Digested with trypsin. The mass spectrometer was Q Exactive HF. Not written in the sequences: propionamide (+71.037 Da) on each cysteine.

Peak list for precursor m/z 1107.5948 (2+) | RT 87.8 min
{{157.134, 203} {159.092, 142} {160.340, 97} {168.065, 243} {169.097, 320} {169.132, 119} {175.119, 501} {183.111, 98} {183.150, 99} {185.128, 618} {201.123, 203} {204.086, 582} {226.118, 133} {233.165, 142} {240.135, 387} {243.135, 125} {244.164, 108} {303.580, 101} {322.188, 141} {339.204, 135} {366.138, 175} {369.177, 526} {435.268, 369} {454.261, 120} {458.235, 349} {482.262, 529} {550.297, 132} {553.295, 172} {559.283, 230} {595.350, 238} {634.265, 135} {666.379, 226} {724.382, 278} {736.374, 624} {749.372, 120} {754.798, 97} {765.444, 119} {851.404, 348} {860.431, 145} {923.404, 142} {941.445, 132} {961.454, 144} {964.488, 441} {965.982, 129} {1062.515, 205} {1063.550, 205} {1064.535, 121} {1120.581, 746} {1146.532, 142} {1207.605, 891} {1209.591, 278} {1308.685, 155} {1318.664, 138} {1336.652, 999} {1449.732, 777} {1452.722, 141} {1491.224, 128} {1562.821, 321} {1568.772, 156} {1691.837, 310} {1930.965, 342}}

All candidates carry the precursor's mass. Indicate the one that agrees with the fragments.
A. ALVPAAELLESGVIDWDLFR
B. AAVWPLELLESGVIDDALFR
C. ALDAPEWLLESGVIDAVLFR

A, which is ALVPAAELLESGVIDWDLFR. b and y ions matched to peaks: 18 for A, 5 for B and 4 for C.

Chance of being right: 99%
Fragment ions:
mz,ion
175.12,y1
322.19,y2
435.27,y3
550.30,y4
736.37,y5
851.40,y6
964.49,y7
1063.55,y8
1120.58,y9
1207.61,y10
1336.65,y11
1449.73,y12
1562.82,y13
1691.84,y14
1930.97,y17
965.98,y17^2+
185.13,b2
765.44,b8
157.13,a2
169.10,internal PA
240.14,internal PAA
243.14,internal EL
339.20,internal VPAA
369.18,internal PAAE
482.26,internal PAAEL
159.09,W immonium